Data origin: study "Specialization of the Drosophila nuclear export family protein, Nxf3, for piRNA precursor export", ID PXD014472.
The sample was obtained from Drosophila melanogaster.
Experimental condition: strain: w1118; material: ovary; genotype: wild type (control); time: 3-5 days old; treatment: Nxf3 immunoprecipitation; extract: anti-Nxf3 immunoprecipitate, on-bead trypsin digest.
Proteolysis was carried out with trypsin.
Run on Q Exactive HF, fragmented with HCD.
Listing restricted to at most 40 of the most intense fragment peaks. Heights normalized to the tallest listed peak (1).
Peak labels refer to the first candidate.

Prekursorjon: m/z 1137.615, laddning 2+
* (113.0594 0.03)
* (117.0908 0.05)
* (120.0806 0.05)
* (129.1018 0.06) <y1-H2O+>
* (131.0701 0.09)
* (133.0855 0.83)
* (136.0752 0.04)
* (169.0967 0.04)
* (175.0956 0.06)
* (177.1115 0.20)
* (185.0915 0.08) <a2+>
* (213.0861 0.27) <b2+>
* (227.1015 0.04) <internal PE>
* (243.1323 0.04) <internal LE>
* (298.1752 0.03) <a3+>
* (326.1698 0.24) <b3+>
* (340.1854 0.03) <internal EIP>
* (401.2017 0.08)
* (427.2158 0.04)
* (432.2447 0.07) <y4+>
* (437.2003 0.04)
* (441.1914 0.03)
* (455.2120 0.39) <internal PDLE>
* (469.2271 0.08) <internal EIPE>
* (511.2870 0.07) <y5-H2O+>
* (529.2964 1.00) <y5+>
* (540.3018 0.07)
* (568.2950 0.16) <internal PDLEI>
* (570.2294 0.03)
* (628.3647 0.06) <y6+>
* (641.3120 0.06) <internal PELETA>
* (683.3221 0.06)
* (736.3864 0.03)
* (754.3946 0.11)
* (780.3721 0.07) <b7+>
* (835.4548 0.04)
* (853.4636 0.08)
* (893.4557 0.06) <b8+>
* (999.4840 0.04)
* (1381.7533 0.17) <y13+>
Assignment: DPIPDLEIPELETALVPPSTK [fairly high, 90%]
PTMs: none | Elemental formula: C103H168N22O35 | Share of listed intensity explained: 59% | Backbone bonds with an ion: 7 of 20 | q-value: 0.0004 | Protein's organism: Drosophila melanogaster